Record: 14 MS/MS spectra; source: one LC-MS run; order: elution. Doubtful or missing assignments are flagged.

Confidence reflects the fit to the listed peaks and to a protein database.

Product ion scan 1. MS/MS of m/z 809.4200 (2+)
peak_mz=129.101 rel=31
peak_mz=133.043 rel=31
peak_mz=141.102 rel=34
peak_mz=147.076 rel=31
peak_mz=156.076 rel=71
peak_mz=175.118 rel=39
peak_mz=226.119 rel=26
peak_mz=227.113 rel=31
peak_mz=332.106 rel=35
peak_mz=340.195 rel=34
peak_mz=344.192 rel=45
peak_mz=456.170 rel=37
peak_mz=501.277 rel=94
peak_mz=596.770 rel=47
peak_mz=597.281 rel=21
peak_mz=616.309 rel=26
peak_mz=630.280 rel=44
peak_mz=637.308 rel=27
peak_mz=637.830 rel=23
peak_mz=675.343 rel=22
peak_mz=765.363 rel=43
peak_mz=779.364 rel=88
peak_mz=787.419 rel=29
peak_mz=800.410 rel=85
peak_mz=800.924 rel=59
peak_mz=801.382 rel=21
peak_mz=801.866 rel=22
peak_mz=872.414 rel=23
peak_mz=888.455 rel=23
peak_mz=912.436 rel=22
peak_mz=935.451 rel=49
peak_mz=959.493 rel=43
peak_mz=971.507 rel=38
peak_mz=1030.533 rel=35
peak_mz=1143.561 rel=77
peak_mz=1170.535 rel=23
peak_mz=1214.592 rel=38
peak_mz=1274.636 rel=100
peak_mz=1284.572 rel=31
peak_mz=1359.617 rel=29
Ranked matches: no peptide assigned

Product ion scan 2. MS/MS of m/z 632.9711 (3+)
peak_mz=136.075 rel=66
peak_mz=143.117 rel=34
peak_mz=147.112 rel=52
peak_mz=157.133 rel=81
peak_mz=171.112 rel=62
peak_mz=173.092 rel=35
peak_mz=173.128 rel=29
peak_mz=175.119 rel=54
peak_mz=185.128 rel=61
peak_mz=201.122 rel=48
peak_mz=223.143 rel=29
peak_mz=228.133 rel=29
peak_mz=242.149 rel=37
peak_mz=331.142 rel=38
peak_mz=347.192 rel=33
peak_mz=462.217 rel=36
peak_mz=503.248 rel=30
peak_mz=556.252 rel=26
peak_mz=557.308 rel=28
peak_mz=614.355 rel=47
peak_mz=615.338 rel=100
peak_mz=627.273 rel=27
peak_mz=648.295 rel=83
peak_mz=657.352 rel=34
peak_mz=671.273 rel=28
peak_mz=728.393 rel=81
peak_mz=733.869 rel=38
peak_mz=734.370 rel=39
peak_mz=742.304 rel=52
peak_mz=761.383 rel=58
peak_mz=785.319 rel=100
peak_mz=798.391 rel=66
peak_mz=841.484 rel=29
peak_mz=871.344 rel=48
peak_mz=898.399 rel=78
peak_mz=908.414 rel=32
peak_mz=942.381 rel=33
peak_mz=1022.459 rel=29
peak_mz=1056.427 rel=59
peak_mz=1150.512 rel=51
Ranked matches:
- TK[+57.0215]LQEAINAEDYDAMK (40%)
- [+57.0215]-TKLQEAINAEDYDAMK (15%)
- TKLQE[+57.0215]AINAEDYDAMK (10%)
These differ only in where the modification sits.
Fragment matches (best match): [(136.075, "Y immonium"), (147.112, "y(1)"), (627.273, "y(5)"), (657.352, "b(5)"), (728.393, "b(6)"), (742.304, "y(6)"), (841.484, "b(7)"), (871.344, "y(7)"), (942.381, "y(8)"), (1056.427, "y(9)")]

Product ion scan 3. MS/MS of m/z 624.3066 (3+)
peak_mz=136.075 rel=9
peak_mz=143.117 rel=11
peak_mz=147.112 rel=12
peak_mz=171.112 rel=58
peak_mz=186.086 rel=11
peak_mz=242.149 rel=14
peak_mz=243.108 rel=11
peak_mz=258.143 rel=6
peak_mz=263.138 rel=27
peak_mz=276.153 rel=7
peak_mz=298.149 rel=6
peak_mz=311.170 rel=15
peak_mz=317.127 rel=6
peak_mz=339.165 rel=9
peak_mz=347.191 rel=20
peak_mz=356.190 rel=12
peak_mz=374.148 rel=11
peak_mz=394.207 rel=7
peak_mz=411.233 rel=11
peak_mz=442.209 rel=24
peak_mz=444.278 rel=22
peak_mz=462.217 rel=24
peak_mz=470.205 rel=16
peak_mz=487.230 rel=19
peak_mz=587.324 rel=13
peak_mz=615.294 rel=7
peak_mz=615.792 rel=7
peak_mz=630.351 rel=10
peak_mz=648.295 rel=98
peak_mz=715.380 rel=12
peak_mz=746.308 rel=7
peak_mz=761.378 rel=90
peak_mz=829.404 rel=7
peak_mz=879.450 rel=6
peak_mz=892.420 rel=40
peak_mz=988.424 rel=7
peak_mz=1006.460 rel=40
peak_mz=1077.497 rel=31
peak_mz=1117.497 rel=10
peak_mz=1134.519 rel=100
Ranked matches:
- VNAEQVSSYGALADPSLK with a sodium ion in place of a proton (+21.982 Da); the site is not settled (25%)
Fragment matches: [(136.075, "Y immonium"), (147.112, "y(1)"), (444.278, "y(4)"), (630.351, "y(6)"), (829.404, "y(16)++")]

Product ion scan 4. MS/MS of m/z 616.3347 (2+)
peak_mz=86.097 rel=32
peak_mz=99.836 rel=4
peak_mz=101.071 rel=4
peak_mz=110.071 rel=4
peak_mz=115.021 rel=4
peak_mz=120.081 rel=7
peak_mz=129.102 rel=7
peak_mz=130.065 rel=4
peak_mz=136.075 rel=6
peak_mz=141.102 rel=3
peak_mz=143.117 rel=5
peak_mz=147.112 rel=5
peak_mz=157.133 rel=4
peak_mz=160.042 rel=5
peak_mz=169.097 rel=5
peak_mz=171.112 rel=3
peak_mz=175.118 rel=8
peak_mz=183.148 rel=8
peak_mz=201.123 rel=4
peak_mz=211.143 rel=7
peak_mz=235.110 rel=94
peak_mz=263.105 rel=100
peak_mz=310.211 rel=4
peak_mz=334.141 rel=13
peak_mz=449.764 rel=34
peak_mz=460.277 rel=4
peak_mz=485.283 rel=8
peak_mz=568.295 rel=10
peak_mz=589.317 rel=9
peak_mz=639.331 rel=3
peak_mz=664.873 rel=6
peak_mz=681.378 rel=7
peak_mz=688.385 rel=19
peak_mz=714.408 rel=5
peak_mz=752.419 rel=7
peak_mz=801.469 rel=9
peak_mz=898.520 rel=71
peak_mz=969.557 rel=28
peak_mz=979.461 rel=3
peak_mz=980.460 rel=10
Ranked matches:
- M[+31.9898]VAPIVEEIAK (85%)
Formula: C54H94N12O18S | Error: +1.5 ppm | Cleavages seen: 7 of 10
Fragment matches: [(86.097, "L/I immonium"), (129.102, "y(1)-H2O"), (141.102, "internal-AP-CO"), (143.117, "internal-VA-CO"), (147.112, "y(1)"), (169.097, "internal-AP"), (171.112, "internal-VA"), (183.148, "internal-PI-CO"), (201.123, "y(2)-NH3"), (211.143, "internal-PI"), (235.110, "a(2)"), (263.105, "b(2)"), (310.211, "internal-PIV"), (334.141, "b(3)"), (449.764, "y(8)++"), (460.277, "y(4)"), (485.283, "y(9)++"), (568.295, "internal-PIVEE"), (589.317, "y(5)"), (681.378, "internal-PIVEEI"), (688.385, "y(6)"), (801.469, "y(7)"), (898.520, "y(8)"), (969.557, "y(9)")]

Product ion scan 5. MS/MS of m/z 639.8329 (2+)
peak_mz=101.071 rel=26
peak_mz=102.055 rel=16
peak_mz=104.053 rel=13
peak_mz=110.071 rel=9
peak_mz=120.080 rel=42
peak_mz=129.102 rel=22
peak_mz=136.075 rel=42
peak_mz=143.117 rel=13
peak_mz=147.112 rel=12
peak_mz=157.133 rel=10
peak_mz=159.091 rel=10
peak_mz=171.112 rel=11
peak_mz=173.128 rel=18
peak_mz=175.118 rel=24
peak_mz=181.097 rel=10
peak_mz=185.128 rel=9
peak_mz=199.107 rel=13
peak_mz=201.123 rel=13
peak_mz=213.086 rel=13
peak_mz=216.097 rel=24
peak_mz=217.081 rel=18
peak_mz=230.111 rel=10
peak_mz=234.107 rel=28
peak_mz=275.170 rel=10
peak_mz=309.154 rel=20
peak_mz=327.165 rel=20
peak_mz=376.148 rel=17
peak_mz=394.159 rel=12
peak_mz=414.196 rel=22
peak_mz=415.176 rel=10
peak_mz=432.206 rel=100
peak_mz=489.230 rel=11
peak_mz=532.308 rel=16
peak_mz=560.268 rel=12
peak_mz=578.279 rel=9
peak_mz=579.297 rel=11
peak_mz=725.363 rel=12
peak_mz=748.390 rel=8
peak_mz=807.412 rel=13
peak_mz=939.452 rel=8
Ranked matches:
- ETYIALGVPTQS (90%)
Formula: C57H91N13O20 | Error: +0.7 ppm | Cleavages seen: 5 of 11 | Termini: one end was not made by the enzyme
Fragment matches: [(101.071, "Q immonium"), (102.055, "a(1)"), (136.075, "Y immonium"), (143.117, "internal-LG-CO"), (157.133, "internal-IA-CO"), (171.112, "internal-LG"), (181.097, "internal-PT-H2O"), (185.128, "internal-IA"), (199.107, "internal-PT"), (213.086, "b(2)-H2O"), (216.097, "y(2)-H2O"), (217.081, "y(2)-NH3"), (230.111, "internal-TQ"), (234.107, "y(2)"), (309.154, "internal-PTQ-H2O"), (327.165, "internal-PTQ"), (376.148, "b(3)-H2O"), (394.159, "b(3)"), (414.196, "y(4)-H2O"), (415.176, "y(4)-NH3"), (432.206, "y(4)"), (489.230, "b(4)-H2O"), (560.268, "b(5)-H2O"), (578.279, "b(5)"), (748.390, "b(7)")]

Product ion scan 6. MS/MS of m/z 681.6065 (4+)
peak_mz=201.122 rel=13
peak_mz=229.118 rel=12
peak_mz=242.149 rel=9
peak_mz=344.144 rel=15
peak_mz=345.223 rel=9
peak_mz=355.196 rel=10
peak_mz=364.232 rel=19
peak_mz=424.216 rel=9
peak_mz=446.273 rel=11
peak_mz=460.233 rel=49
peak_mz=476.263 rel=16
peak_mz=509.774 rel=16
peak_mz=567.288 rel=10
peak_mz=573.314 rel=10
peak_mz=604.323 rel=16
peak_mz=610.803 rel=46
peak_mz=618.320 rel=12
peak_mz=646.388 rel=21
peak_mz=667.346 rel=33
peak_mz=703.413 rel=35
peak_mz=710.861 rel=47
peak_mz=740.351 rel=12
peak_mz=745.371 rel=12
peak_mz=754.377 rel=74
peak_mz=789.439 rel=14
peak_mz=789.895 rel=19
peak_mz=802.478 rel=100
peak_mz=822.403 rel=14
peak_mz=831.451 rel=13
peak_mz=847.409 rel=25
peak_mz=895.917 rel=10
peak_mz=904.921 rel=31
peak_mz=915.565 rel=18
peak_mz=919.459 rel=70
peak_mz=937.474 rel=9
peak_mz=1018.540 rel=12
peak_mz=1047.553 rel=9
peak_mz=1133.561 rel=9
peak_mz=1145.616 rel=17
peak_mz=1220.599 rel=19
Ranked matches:
- LLHPELVIDDASSLSDTQK[+57.0215]QGMLR (75%)
Fragment matches: [(201.122, "internal-SL"), (229.118, "internal-ID"), (344.144, "internal-IDD"), (364.232, "b(3)"), (476.263, "y(4)"), (509.774, "y(8)++"), (567.288, "y(9)++"), (573.314, "b(10)++"), (604.323, "y(5)"), (610.803, "y(10)++"), (667.346, "y(11)++"), (703.413, "b(6)"), (710.861, "y(12)++"), (745.371, "y(13)-H2O++"), (754.377, "y(13)++"), (789.439, "y(6)"), (789.895, "y(14)++"), (802.478, "b(7)"), (847.409, "y(15)++"), (895.917, "y(16)-H2O++"), (904.921, "y(16)++"), (915.565, "b(8)"), (1018.540, "y(8)"), (1133.561, "y(9)"), (1145.616, "b(10)"), (1220.599, "y(10)")]

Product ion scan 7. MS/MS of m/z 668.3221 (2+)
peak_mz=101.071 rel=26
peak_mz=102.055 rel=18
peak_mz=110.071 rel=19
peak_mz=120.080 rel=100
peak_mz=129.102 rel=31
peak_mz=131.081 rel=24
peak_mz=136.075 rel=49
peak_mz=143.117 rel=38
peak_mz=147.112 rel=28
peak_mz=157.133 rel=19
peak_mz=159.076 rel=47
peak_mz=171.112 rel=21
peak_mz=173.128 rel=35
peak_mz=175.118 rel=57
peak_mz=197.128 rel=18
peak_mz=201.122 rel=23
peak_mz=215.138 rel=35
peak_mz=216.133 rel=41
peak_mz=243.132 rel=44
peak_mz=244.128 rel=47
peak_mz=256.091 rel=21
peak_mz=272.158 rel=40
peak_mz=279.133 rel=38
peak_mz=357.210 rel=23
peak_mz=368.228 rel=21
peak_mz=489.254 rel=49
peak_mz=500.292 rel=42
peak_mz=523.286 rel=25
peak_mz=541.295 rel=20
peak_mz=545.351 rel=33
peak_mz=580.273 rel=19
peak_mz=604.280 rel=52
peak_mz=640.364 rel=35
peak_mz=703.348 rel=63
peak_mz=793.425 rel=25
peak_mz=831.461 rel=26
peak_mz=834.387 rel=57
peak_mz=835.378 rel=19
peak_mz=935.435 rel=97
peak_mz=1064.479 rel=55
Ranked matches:
- SALETMVDGAWR (99%)
Formula: C57H90N16O19S | Error: +0.6 ppm | Cleavages seen: 8 of 11 | Termini: one end was not made by the enzyme
Fragment matches: [(102.055, "E immonium"), (131.081, "a(2)"), (159.076, "b(2)"), (175.118, "y(1)"), (272.158, "b(3)"), (489.254, "y(4)"), (580.273, "y(10)-H2O++"), (604.280, "y(5)"), (703.348, "y(6)"), (834.387, "y(7)"), (935.435, "y(8)"), (1064.479, "y(9)")]

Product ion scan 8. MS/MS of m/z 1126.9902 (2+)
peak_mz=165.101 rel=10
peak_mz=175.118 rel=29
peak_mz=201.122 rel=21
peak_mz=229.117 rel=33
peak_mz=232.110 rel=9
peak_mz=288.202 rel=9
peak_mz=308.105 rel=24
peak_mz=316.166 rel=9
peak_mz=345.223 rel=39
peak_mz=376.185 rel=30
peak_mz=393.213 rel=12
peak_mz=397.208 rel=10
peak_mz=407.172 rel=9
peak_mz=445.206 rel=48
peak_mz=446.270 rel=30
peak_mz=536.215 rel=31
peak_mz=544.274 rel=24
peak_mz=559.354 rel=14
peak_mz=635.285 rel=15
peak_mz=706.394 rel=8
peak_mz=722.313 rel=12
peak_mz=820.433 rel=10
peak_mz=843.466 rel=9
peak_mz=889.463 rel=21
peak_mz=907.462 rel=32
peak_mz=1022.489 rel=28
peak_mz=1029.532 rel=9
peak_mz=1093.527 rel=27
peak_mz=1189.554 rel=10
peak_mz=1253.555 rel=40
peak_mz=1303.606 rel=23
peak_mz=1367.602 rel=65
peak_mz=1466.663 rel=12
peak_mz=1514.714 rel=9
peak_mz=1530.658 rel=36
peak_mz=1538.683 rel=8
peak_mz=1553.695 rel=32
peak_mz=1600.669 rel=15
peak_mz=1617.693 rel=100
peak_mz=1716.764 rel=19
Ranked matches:
- DIFC[+57.0215]VSYNC[+57.0215]ADSNM[+15.9949]LTGLR with an M+1 precursor (99%)
Formula: C93H146N26O33S3 | Cleavages seen: 17 of 18
Fragment matches: [(175.118, "y(1)"), (201.122, "a(2)"), (229.117, "b(2)"), (288.202, "y(2)"), (308.105, "internal-FC[+57.0215]"), (345.223, "y(3)"), (376.185, "b(3)"), (407.172, "internal-FC[+57.0215]V"), (446.270, "y(4)"), (536.215, "b(4)"), (559.354, "y(5)"), (635.285, "b(5)"), (706.394, "y(6)"), (722.313, "b(6)"), (820.433, "y(7)"), (843.466, "y(8)-CH4SO"), (907.462, "y(8)"), (1022.489, "y(9)"), (1029.532, "y(10)-CH4SO"), (1093.527, "y(10)"), (1189.554, "y(11)-CH4SO"), (1253.555, "y(11)"), (1303.606, "y(12)-CH4SO"), (1367.602, "y(12)"), (1466.663, "y(13)-CH4SO"), (1530.658, "y(13)"), (1553.695, "y(14)-CH4SO"), (1600.669, "y(14)-NH3"), (1617.693, "y(14)"), (1716.764, "y(15)")]

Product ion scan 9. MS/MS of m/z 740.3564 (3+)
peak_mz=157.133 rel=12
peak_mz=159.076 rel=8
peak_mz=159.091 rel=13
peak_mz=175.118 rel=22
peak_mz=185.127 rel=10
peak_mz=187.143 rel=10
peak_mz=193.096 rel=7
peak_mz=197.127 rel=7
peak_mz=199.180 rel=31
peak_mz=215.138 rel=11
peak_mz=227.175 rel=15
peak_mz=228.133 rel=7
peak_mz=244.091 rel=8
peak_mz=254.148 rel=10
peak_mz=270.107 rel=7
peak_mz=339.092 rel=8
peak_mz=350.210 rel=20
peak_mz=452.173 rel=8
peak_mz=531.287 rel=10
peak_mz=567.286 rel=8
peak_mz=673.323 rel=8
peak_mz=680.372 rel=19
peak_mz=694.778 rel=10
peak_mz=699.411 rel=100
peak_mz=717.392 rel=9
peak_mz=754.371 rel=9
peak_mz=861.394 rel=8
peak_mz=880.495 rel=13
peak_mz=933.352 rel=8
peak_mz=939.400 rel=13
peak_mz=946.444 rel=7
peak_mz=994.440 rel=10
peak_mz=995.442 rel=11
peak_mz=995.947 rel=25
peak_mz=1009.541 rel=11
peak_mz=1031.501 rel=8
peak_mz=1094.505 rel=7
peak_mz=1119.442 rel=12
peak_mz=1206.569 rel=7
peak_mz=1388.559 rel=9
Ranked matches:
- SADSDRDWWGETLPSLVQR with an M+1 precursor (90%)
Formula: C96H144N28O33 | Cleavages seen: 4 of 18
Fragment matches: [(159.076, "b(2)"), (159.091, "W immonium"), (175.118, "y(1)"), (350.210, "y(6)++"), (694.778, "b(12)-H2O++"), (699.411, "y(6)"), (1119.442, "b(9)")]

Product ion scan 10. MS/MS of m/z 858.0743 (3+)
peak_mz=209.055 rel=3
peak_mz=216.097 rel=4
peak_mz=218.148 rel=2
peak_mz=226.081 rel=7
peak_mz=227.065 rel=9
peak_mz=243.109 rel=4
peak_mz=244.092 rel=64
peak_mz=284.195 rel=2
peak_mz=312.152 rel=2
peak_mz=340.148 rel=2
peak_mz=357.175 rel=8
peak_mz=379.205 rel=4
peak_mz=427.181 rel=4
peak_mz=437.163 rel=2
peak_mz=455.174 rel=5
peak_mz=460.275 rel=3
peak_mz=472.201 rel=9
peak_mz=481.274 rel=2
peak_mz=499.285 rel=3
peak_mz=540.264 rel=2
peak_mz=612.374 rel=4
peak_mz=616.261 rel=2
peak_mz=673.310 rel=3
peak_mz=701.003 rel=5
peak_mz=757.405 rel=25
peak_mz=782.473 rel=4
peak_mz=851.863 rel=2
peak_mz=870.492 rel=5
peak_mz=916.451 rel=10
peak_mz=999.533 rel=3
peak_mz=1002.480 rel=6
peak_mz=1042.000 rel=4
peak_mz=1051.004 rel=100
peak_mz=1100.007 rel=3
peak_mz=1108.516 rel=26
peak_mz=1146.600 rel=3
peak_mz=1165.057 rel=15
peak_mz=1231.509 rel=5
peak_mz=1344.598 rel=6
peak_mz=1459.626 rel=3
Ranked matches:
- N[+0.9840]QIDPGDGEDRDLFELPAEELAK (70%)
- NQ[+0.9840]IDPGDGEDRDLFELPAEELAK (30%)
These differ only in where the modification sits.
Fragment matches (best match): [(216.097, "a(2)"), (218.148, "y(2)"), (226.081, "b(2)-H2O"), (227.065, "b(2)-NH3"), (244.092, "b(2)"), (340.148, "b(3)-NH3"), (357.175, "b(3)"), (379.205, "y(7)++"), (427.181, "internal-PAEE"), (455.174, "b(4)-NH3"), (460.275, "y(4)"), (472.201, "b(4)"), (540.264, "internal-PAEEL"), (757.405, "y(7)"), (851.863, "b(15)++"), (870.492, "y(8)"), (916.451, "y(16)++"), (999.533, "y(9)"), (1002.480, "y(18)++"), (1042.000, "y(19)-H2O++"), (1051.004, "y(19)++"), (1100.007, "y(20)-NH3++"), (1108.516, "y(20)++"), (1146.600, "y(10)"), (1165.057, "y(21)++")]

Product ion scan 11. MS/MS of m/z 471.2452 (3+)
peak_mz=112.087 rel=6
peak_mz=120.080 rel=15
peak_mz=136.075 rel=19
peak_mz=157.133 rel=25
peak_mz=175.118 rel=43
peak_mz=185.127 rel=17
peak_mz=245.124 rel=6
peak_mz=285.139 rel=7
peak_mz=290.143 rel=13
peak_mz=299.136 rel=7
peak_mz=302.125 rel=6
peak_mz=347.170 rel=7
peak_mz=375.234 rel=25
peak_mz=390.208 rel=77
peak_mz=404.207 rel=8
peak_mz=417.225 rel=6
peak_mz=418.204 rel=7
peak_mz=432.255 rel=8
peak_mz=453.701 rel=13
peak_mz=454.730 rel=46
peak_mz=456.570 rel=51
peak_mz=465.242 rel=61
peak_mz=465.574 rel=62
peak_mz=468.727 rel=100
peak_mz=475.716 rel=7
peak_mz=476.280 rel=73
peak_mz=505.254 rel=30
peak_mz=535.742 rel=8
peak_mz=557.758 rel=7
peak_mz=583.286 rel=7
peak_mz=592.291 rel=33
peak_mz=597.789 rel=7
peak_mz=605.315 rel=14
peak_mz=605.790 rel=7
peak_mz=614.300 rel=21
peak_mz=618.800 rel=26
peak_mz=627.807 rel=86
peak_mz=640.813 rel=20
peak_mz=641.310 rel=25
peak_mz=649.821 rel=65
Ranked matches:
- IALFNPIETISR and a calcium ion in place of two protons (+37.947 Da), position not fixed by the fragments (90%)
Fragment matches: [(112.087, "R-NH3 immonium"), (120.080, "F immonium"), (157.133, "a(2)"), (175.118, "y(1)"), (185.127, "b(2)"), (245.124, "y(2)-NH3"), (375.234, "y(3)"), (418.204, "y(7)-H2O++"), (465.242, "precursor-H2O+++"), (465.574, "precursor-NH3+++"), (475.716, "y(8)-NH3++"), (476.280, "y(4)"), (557.758, "y(9)++"), (605.790, "y(10)-NH3++"), (614.300, "y(10)++"), (640.813, "y(11)-H2O++"), (641.310, "y(11)-NH3++"), (649.821, "y(11)++")]

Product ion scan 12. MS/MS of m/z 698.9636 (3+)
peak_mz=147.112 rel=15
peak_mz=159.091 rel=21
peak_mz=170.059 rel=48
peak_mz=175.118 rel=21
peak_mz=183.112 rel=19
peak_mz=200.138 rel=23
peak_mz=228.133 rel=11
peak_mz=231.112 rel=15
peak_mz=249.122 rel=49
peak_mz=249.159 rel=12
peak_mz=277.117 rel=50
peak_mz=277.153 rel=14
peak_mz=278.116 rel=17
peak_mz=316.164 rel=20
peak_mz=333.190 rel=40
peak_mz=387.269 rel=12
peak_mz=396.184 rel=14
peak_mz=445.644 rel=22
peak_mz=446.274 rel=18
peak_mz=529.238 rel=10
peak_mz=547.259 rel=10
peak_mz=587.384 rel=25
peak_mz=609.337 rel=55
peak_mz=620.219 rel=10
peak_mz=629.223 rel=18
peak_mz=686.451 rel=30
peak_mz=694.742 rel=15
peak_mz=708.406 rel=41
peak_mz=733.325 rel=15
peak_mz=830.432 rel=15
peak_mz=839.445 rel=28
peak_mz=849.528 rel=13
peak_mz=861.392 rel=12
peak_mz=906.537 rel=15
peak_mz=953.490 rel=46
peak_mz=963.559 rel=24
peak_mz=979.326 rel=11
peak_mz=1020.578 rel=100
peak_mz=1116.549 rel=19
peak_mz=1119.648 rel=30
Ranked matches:
- QVADPQESAYNMVYLWK with an iron(III) ion in place of three protons (+52.911 Da) (unlocalised) (90%)
Fragment matches: [(147.112, "y(1)"), (159.091, "W immonium"), (200.138, "a(2)"), (228.133, "b(2)"), (316.164, "y(2)-NH3"), (333.190, "y(2)"), (396.184, "b(4)-H2O"), (446.274, "y(3)"), (609.337, "y(4)"), (708.406, "y(5)"), (839.445, "y(6)"), (953.490, "y(7)"), (979.326, "b(9)"), (1116.549, "y(8)")]

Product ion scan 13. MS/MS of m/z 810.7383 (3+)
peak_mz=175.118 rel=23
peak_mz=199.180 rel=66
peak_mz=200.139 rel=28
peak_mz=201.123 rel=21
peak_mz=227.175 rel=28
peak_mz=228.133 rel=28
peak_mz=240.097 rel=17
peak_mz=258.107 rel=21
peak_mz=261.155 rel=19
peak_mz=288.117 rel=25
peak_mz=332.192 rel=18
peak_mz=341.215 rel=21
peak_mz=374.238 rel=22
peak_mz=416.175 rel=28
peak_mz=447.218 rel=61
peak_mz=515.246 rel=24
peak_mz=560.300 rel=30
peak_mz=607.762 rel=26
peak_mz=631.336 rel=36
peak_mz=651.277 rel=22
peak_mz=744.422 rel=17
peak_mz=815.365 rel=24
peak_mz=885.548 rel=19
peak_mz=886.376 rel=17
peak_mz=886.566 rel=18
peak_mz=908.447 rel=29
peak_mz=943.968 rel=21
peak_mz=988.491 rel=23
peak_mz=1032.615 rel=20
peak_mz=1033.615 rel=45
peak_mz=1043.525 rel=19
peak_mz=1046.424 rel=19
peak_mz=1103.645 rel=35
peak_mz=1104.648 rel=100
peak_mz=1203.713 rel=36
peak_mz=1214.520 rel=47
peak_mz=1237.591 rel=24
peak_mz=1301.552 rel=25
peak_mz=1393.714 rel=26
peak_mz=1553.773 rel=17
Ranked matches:
- SAEALGATSLLLSPAC[+57.0215]ASFDQYR with an M+2 precursor (90%)
Formula: C105H166N28O36S | Cleavages seen: 6 of 22
Fragment matches: [(175.118, "y(1)"), (288.117, "b(3)"), (607.762, "y(10)++"), (651.277, "y(11)++"), (815.365, "y(6)"), (1046.424, "y(8)"), (1214.520, "y(10)"), (1301.552, "y(11)")]

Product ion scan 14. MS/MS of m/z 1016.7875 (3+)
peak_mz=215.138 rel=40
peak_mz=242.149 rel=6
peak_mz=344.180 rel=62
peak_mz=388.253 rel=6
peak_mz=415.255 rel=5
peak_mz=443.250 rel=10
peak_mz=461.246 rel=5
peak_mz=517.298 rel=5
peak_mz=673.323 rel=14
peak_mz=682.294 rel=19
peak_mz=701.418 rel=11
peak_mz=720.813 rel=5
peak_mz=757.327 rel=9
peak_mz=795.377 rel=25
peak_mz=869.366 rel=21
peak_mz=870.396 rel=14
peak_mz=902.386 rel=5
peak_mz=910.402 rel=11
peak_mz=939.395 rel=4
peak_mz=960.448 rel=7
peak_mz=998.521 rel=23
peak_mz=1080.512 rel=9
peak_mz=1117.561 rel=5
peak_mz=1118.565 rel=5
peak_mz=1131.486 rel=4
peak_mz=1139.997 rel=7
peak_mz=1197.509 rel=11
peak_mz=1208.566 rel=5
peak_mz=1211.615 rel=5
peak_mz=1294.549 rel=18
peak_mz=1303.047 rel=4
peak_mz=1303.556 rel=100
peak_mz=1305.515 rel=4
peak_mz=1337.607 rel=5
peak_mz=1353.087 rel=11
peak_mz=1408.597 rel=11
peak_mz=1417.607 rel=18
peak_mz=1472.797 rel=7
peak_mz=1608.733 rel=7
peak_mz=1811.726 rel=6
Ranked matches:
- TIEVPDDQYILDAAEEQGIDLPYSC[+57.0215]R and a potassium ion in place of a proton (+37.956 Da), position not fixed by the fragments (40%)
Fragment matches: [(215.138, "b(2)"), (344.180, "b(3)"), (415.255, "a(4)"), (443.250, "b(4)"), (682.294, "y(5)"), (795.377, "y(6)"), (910.402, "y(7)"), (1080.512, "y(9)"), (1131.486, "y(19)-NH3++"), (1139.997, "y(19)++"), (1197.509, "y(20)++"), (1208.566, "y(10)"), (1294.549, "y(22)-H2O++"), (1303.556, "y(22)++"), (1337.607, "y(11)"), (1353.087, "y(23)++"), (1408.597, "y(24)-H2O++"), (1417.607, "y(24)++"), (1608.733, "y(14)")]

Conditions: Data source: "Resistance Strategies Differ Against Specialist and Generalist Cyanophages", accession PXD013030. Conditions of this sample: organism: Synechococcus; treatment: cyanophage infection. Protein cleavage by trypsin. Measured on Q Exactive (HCD).